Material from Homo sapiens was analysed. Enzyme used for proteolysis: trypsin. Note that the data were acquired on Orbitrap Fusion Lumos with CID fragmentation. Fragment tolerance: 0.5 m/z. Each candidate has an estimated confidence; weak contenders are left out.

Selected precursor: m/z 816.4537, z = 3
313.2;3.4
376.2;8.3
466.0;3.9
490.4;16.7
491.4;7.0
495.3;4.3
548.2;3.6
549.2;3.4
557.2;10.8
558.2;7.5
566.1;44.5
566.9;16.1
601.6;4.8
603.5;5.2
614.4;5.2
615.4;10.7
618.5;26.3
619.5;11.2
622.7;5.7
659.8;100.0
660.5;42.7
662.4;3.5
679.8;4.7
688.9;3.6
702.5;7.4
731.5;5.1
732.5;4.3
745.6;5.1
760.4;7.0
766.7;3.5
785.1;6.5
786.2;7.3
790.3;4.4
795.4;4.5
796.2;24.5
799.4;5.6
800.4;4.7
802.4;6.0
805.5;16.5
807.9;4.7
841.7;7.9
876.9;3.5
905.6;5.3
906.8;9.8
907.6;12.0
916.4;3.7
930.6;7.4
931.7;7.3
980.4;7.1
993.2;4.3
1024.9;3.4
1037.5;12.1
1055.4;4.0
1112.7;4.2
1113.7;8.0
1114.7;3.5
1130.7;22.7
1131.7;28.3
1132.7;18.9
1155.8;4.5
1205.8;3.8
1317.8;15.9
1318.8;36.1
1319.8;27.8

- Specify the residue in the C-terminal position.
  It is lysine (K).

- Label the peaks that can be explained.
  376.2 y1
731.5 y4
905.6 y6
1130.7 y8
566.1 y8 2+
930.6 b6
1317.8 b9
659.8 b9 2+
1112.7 y8-H2O
1113.7 y8-NH3
490.4 y2 or b2
618.5 y3 or b3
906.8 b14-H2O 2+ or y14-H2O 2+
1114.7 y8-NH3 isotope

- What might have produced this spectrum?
  [TMT6plex]-FLQAQLC[Carbamidomethyl]NLPQSSLQNK[TMT6plex]
Posterior probability: 0.99

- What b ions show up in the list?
  b6 and b9.

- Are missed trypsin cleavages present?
  No.

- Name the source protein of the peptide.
  Isoform 4 of Histone demethylase UTY (UTY, O14607-4), residues 393 to 409; number of other genes with the same peptide: 1.